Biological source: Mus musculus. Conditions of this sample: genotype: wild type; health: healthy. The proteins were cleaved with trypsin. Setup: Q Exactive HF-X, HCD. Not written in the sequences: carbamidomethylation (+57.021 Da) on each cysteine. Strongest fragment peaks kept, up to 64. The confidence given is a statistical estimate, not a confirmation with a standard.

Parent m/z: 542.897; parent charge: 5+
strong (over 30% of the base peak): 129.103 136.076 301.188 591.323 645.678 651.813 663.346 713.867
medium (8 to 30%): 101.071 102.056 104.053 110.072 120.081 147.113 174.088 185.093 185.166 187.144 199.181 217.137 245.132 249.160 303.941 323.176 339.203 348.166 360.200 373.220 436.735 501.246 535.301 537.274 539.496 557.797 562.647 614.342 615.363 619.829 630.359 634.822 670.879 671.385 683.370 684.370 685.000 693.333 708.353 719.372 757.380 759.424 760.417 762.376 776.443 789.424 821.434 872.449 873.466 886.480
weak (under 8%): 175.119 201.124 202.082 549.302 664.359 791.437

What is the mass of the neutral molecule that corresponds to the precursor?
Neutral mass = 5 × (m/z − 1.00728) = 2709.449 Da.

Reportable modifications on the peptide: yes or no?
None to report.

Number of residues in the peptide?
Peptide length = 23 residues.

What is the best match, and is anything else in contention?
1) QVHIGQLYSTDKLIIENQEKPRT (confident, 99%)

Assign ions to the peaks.
101.071 (a1), 102.056 (y1-H2O), 110.072 (Imm-H), 136.076 (Imm-Y), 323.176 (b6-H2O++), 348.166 (b3-NH3), 373.220 (y3), 436.735 (y7++), 501.246 (y8++), 535.301 (b5), 539.496 (p-NH3^5), 557.797 (y9++), 591.323 (y15+++), 614.342 (y10++), 630.359 (y5), 645.678 (y16+++), 663.346 (b6), 670.879 (y11++), 671.385 (y11++ isotope), 683.370 (y17+++), 759.424 (b7-NH3), 776.443 (b7), 872.449 (y7), 886.480 (y15++)

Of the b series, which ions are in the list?
b5, b6 and b7.